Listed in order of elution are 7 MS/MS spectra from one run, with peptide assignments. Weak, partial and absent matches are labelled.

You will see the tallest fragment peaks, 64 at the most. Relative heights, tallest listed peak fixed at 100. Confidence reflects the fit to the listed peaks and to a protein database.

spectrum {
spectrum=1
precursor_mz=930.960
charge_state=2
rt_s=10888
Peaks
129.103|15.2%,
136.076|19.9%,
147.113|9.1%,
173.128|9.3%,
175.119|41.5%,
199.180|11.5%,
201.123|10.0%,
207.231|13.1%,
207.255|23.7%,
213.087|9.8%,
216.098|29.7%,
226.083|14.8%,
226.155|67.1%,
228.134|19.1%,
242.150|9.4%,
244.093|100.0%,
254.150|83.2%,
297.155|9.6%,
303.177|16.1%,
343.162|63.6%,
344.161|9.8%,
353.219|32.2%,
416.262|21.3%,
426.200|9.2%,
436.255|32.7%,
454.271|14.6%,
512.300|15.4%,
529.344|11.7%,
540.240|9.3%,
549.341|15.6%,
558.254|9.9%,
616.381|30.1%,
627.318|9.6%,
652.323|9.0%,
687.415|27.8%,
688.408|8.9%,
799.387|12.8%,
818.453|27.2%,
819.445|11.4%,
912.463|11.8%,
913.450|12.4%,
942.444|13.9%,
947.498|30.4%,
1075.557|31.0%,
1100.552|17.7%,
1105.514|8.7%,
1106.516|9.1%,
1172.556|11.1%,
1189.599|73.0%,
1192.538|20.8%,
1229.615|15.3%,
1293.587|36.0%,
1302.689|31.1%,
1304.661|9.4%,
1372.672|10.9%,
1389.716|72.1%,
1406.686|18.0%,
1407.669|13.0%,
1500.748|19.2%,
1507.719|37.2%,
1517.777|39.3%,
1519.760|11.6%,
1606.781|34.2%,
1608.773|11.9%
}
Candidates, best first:
  NEVQSLNQEMASLLQR selected as M+1 0.90
Marked peaks: {"175.12": "y1", "303.18": "y2", "416.26": "y3", "529.34": "y4", "616.38": "y5", "687.42": "y6", "818.45": "y7", "947.50": "y8", "1075.56": "y9", "1189.60": "y10", "1302.69": "y11", "1389.72": "y12", "1517.78": "y13", "244.09": "b2", "343.16": "b3", "558.25": "b5", "1500.75": "y13-NH3", "226.08": "b2-H2O", "540.24": "b5-H2O", "216.10": "a2", "173.13": "SL-CO internal", "201.12": "SL internal", "228.13": "VQ internal", "242.15": "LQ internal"}

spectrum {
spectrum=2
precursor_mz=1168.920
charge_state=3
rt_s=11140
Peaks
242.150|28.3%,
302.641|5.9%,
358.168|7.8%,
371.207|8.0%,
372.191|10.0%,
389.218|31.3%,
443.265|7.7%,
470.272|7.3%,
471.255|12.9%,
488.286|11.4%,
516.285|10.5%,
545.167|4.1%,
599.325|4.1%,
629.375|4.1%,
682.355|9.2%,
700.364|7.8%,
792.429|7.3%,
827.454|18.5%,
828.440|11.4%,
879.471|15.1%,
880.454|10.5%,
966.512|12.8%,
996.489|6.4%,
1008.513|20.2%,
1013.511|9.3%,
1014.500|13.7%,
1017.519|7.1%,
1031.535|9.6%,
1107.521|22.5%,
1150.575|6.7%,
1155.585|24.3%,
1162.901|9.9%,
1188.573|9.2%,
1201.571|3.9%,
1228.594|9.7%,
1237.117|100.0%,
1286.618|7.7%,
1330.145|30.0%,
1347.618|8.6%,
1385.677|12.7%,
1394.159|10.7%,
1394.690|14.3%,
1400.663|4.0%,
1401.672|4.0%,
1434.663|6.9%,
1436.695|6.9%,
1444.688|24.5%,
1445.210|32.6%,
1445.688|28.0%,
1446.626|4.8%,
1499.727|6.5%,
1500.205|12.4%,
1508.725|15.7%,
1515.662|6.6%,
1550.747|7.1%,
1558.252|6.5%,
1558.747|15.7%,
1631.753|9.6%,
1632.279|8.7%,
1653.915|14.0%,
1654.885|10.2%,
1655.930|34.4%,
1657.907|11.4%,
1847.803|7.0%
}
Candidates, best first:
  QLFVQTQWPSNQDYDSIMAQTGLPRPEVVR selected as M+1 0.90
Marked peaks: {"1653.92": "y15", "827.45": "y15²⁺", "966.51": "y17²⁺", "1188.57": "y21²⁺", "1237.12": "y22²⁺", "1330.15": "y23²⁺", "1394.16": "y24²⁺", "1444.69": "y25²⁺", "1508.73": "y26²⁺", "1558.25": "y27²⁺", "242.15": "b2", "389.22": "b3", "488.29": "b4", "1031.54": "b8", "1228.59": "y22-NH3²⁺", "1385.68": "y24-NH3²⁺", "1499.73": "y26-H2O²⁺", "1500.21": "y26-NH3²⁺", "371.21": "b3-H2O", "372.19": "b3-NH3", "470.27": "b4-H2O", "471.26": "b4-NH3", "599.33": "b5-NH3", "700.36": "b6-NH3", "828.44": "b7-NH3", "1013.51": "b8-H2O", "1014.50": "b8-NH3", "1162.90": "precursor-NH3³⁺", "1558.75": "y27²⁺ M+1"}

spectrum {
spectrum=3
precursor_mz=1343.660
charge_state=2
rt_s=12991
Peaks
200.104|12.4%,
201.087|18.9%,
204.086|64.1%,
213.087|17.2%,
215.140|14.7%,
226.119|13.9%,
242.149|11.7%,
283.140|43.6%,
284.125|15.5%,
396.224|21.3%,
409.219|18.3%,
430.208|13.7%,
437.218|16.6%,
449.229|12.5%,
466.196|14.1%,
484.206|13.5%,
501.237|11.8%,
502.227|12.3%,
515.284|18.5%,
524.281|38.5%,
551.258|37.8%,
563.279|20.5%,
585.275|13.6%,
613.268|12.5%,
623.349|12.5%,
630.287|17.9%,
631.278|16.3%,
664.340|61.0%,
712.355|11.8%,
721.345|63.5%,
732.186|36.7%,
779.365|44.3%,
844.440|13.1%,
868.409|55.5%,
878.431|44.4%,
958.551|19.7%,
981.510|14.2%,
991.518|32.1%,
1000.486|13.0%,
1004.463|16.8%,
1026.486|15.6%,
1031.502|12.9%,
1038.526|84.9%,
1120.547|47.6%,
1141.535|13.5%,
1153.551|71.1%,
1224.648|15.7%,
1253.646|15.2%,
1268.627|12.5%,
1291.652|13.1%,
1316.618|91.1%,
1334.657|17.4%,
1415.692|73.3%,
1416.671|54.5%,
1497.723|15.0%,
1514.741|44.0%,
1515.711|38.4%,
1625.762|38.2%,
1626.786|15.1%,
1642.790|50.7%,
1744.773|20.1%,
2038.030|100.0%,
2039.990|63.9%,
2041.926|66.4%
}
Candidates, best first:
  QAAETFPANIQVVYDGLFGTNTNSK selected as M+1 0.90
Marked peaks: {"449.23": "y4", "563.28": "y5", "721.35": "y7", "868.41": "y8", "981.51": "y9", "1038.53": "y10", "1153.55": "y11", "1316.62": "y12", "1415.69": "y13", "1514.74": "y14", "1642.79": "y15", "2038.03": "y19", "200.10": "b2", "501.24": "b5", "1497.72": "y14-NH3", "1625.76": "y15-NH3", "484.21": "b5-NH3", "630.29": "b6-H2O", "631.28": "b6-NH3", "1026.49": "b10-NH3", "1334.66": "precursor-NH3²⁺", "201.09": "AE internal", "242.15": "IQ internal", "283.14": "PAN internal", "396.22": "PANI internal", "430.21": "FPAN internal", "524.28": "PANIQ internal", "623.35": "PANIQV internal"}

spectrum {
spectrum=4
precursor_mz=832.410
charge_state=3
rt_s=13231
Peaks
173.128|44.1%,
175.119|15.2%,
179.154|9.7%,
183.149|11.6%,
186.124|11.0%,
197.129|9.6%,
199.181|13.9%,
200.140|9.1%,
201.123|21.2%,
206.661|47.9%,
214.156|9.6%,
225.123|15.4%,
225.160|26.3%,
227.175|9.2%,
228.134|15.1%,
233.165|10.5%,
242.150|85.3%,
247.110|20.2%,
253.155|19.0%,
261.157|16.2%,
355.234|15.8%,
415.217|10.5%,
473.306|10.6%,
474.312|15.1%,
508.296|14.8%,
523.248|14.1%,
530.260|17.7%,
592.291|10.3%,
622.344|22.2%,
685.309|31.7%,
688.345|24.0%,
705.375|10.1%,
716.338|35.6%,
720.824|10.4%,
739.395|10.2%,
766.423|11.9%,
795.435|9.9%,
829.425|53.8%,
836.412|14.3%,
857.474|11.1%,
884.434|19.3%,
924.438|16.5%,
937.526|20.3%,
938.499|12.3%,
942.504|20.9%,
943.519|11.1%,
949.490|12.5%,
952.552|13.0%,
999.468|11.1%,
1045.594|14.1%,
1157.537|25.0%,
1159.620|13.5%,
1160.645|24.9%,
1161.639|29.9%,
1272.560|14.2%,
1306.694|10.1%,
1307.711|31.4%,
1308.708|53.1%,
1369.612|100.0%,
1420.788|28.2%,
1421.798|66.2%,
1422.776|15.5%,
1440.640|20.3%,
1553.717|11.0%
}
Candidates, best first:
  [+42.0106]-PIYGGWLLLAPDGTDFDNPVHR 0.99
Marked peaks: {"175.12": "y1", "508.30": "y4", "622.34": "y5", "884.43": "y7", "999.47": "y8", "1157.54": "y10", "1272.56": "y11", "1369.61": "y12", "685.31": "y12²⁺", "1440.64": "y13", "720.82": "y13²⁺", "1553.72": "y14", "253.16": "b2", "530.26": "b5", "716.34": "b6", "829.43": "b7", "942.50": "b8", "225.16": "a2", "688.35": "a6"}

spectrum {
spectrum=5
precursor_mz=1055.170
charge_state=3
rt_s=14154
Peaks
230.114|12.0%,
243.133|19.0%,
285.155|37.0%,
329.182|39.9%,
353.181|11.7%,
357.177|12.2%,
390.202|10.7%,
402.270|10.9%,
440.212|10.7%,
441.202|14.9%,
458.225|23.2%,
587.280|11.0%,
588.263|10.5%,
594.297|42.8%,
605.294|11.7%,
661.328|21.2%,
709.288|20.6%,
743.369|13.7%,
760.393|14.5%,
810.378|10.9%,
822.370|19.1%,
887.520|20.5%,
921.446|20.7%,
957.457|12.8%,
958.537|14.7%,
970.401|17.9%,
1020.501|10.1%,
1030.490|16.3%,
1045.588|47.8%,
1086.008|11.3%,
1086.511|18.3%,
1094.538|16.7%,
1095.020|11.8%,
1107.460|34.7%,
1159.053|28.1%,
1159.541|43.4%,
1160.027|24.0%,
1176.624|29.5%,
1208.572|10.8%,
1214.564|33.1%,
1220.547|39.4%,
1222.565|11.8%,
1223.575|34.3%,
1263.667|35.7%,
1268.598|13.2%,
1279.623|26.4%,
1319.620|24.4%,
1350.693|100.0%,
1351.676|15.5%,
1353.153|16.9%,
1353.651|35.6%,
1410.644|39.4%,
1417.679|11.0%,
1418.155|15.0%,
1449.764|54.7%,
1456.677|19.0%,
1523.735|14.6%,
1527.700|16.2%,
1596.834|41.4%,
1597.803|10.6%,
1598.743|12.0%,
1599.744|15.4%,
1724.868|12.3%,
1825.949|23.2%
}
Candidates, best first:
  TNLEFLQEQ[+0.9840]FNSIAAHVLHC[+57.0215]TDSGFGAR 0.70
  TNLEFLQEQFNSIAAHVLHC[+57.0215]TDSGFGAR selected as M+1 0.10
  TNLEFLQEQFN[+0.9840]SIAAHVLHC[+57.0215]TDSGFGAR 0.10
  TNLEFLQ[+0.9840]EQFNSIAAHVLHC[+57.0215]TDSGFGAR 0.05
Marked peaks under the best match: {"594.30": "y6", "810.38": "y8", "970.40": "y9", "1107.46": "y10", "1220.55": "y11", "1319.62": "y12", "1456.68": "y13", "1527.70": "y14", "1598.74": "y15", "1030.49": "y19²⁺", "1095.02": "y20²⁺", "1159.54": "y21²⁺", "1223.58": "y22²⁺", "1353.65": "y24²⁺", "1418.16": "y25²⁺", "329.18": "b3", "458.23": "b4", "605.29": "b5", "1086.01": "y20-H2O²⁺", "1214.56": "y22-H2O²⁺", "440.21": "b4-H2O", "441.20": "b4-NH3", "587.28": "b5-H2O", "588.26": "b5-NH3", "957.46": "b8-H2O", "1086.51": "b9-H2O", "1020.50": "b18-NH3²⁺", "243.13": "LE internal", "357.18": "NLE internal", "390.20": "LEF internal", "1599.74": "y15 M+1"}

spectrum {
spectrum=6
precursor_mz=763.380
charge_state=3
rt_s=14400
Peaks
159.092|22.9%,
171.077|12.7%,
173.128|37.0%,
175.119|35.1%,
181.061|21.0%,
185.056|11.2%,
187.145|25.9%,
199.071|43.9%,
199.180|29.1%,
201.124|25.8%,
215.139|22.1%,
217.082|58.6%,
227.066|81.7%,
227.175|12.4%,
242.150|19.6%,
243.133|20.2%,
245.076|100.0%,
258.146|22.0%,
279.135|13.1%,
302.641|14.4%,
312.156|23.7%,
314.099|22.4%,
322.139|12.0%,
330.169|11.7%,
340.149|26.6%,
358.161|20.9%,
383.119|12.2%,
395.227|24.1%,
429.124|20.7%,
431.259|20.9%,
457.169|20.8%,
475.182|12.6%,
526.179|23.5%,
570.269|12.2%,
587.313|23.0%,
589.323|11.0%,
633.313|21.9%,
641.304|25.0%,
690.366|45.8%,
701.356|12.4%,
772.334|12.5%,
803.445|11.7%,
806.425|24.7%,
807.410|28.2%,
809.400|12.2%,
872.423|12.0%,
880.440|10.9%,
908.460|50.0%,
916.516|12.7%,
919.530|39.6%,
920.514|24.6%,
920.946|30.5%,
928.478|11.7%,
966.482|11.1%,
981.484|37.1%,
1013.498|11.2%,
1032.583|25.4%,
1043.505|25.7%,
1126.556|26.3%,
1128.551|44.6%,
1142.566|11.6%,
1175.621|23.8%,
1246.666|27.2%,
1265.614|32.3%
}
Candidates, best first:
  [+42.0106]-DSLDPSFTHAMQLLTAEIEK 0.90
Marked peaks: {"589.32": "y5", "690.37": "y6", "803.45": "y7", "1175.62": "y10", "1246.67": "y11", "908.46": "y16²⁺", "245.08": "b2", "358.16": "b3", "258.15": "y2-H2O", "807.41": "y14-H2O²⁺", "227.07": "b2-H2O", "340.15": "b3-H2O", "217.08": "a2", "330.17": "a3", "570.27": "PSFTH internal", "641.30": "PSFTHA internal"}

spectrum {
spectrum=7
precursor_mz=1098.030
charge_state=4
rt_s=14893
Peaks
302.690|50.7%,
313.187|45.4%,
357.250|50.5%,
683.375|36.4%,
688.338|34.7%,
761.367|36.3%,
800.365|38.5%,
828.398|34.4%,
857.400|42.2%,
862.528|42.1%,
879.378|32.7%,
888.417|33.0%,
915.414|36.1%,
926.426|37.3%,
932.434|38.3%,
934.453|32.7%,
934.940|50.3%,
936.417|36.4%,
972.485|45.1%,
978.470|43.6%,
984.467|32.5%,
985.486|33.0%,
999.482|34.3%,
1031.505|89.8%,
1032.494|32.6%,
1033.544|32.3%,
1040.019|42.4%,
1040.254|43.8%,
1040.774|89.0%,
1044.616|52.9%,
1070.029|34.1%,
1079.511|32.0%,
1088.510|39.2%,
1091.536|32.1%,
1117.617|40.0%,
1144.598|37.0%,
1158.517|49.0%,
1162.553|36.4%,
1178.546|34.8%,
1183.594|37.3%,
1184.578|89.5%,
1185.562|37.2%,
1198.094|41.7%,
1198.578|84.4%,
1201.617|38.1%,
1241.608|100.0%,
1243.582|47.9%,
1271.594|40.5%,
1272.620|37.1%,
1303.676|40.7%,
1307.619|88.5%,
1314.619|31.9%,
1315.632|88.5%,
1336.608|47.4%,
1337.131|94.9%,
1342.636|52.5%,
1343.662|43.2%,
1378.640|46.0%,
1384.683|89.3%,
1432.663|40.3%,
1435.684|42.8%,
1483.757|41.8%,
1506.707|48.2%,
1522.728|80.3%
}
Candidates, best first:
  QALVEFEDVLGAC[+57.0215]NAVNYAADN[+0.9840]QIYIAGHPAFVNYSTSQK 0.50
  QALVEFEDVLGAC[+57.0215]NAVNYAADNQ[+0.9840]IYIAGHPAFVNYSTSQK 0.30
  QALVEFEDVLGAC[+57.0215]NAVNYAADNQIYIAGHPAFVNYSTSQK selected as M+1 0.05
Marked peaks under the best match: {"1241.61": "y11", "1435.68": "y13", "1506.71": "y14", "1070.03": "y19²⁺", "1198.58": "y22²⁺", "1337.13": "y24²⁺", "313.19": "b3", "932.43": "b8", "1031.51": "b9", "1144.60": "b10", "1201.62": "b11", "1432.66": "b13", "1271.59": "y23-NH3²⁺", "915.41": "b8-NH3", "1183.59": "b11-H2O", "1184.58": "b11-NH3"}

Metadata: The analysed material came from Homo sapiens. Sample conditions: strain: OVISE; material: cultured cells; genotype: ARID1A mutant with tet-inducible wild-type ARID1A; treatment: vehicle (DMSO); time: 96 h; medium: RPMI 1640 with 10% fetal calf serum. The peptides come from proteins digested with trypsin. Fragmentation mode: HCD.